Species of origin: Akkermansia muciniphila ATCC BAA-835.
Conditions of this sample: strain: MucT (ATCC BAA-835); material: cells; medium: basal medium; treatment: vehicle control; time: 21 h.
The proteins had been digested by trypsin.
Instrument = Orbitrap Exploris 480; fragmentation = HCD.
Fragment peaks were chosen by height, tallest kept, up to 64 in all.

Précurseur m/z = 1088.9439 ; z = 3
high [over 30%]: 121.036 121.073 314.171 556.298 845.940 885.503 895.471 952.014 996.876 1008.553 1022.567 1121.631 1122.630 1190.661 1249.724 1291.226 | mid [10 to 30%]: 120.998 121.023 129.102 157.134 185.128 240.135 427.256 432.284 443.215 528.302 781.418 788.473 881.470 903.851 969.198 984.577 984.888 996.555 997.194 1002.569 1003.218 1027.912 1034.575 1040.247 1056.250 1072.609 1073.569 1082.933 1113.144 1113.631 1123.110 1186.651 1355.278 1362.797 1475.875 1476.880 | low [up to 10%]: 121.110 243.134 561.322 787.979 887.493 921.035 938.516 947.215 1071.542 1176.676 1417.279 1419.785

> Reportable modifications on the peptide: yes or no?
No modification to report.

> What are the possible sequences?
AIELEKPIKSEGEHEVIIKVHPQVEATLK
Assignment confidence: 0.99

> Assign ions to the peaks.
1291.23 is y23++, 885.50 is y8, 952.01 is b17++, 1022.57 is y9, 895.47 is b16++, 314.17 is b3, 1008.55 is b18++, 1121.63 is y10, 845.94 is b15++, 1190.66 is b21++, 1249.72 is y11, 556.30 is b5, 1082.93 is prec-H2O+++, 1072.61 is b19++, 1113.63 is b20-NH3++, 427.26 is b4, 1113.14 is b20-H2O++, 1362.80 is y12, 129.10 is y1-H2O, 185.13 is b2, 1355.28 is y24++, 157.13 is a2, 1476.88 is y13 13C, 1475.88 is y13, 432.28 is y4, 528.30 is a5, 781.42 is b14++, 788.47 is y14++ 13C, 243.13 is IE internal, 787.98 is y14++, 561.32 is y5, 921.04 is y16++, 1419.79 is y25++, 1417.28 is b25++

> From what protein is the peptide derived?
Large ribosomal subunit protein bL9 (rplI, B2URE5), residues 116 to 144.

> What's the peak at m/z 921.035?
The peak at m/z 921.035 is y16++: the last 16 residues (HEVIIKVHPQVEATLK), charge 2+.